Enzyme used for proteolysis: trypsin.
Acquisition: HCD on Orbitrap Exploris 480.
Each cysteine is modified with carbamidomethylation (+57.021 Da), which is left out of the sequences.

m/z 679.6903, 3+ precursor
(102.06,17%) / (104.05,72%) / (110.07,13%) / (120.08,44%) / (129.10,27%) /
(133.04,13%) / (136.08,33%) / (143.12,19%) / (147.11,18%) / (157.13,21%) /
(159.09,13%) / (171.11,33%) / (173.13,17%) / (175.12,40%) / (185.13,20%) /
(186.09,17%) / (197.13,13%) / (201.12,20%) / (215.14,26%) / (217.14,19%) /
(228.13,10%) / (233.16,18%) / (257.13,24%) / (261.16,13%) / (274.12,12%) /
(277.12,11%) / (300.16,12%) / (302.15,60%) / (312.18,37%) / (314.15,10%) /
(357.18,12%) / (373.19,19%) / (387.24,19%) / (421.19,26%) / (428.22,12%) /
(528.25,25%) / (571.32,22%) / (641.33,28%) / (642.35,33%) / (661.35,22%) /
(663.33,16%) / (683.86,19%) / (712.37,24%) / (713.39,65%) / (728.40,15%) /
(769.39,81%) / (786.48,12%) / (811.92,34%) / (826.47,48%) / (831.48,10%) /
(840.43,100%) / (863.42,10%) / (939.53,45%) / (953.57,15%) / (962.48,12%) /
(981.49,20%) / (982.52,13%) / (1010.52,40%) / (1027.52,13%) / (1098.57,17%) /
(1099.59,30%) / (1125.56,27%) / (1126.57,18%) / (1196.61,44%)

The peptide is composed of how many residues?
Number of residues: 21.

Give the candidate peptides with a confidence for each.
1. IGMIANAGIADAVAGALTDHR (prob. 99%)

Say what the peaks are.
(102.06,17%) [none] / (104.05,72%) [Imm-M] / (110.07,13%) [Imm-H] / (120.08,44%) [none] / (129.10,27%) [none] /
(133.04,13%) [none] / (136.08,33%) [none] / (143.12,19%) [a2] / (147.11,18%) [none] / (157.13,21%) [internal IA-28] /
(159.09,13%) [none] / (171.11,33%) [b2] / (173.13,17%) [none] / (175.12,40%) [y1] / (185.13,20%) [internal IA] /
(186.09,17%) [internal AN] / (197.13,13%) [internal LT-18] / (201.12,20%) [none] / (215.14,26%) [internal LT] / (217.14,19%) [none] /
(228.13,10%) [internal VAG] / (233.16,18%) [none] / (257.13,24%) [none] / (261.16,13%) [none] / (274.12,12%) [none] /
(277.12,11%) [none] / (300.16,12%) [internal IAD] / (302.15,60%) [b3] / (312.18,37%) [y2] / (314.15,10%) [internal ANAG] /
(357.18,12%) [internal GIAD] / (373.19,19%) [internal GMIA] / (387.24,19%) [none] / (421.19,26%) [none] / (428.22,12%) [none] /
(528.25,25%) [y4] / (571.32,22%) [none] / (641.33,28%) [y5] / (642.35,33%) [none] / (661.35,22%) [none] /
(663.33,16%) [none] / (683.86,19%) [y14(2+)] / (712.37,24%) [y6] / (713.39,65%) [none] / (728.40,15%) [none] /
(769.39,81%) [y7] / (786.48,12%) [none] / (811.92,34%) [y17(2+)] / (826.47,48%) [none] / (831.48,10%) [none] /
(840.43,100%) [y8] / (863.42,10%) [none] / (939.53,45%) [none] / (953.57,15%) [none] / (962.48,12%) [y20(2+)] /
(981.49,20%) [none] / (982.52,13%) [none] / (1010.52,40%) [y10] / (1027.52,13%) [b11] / (1098.57,17%) [b12] /
(1099.59,30%) [none] / (1125.56,27%) [y11] / (1126.57,18%) [none] / (1196.61,44%) [y12]
Probably co-isolated: FLCLLAAPEGIR [z=2] - 261.16 -> b2, 421.19 -> b3, 571.32 -> y5, 713.39 -> y7, 826.47 -> y8, 1099.59 -> y10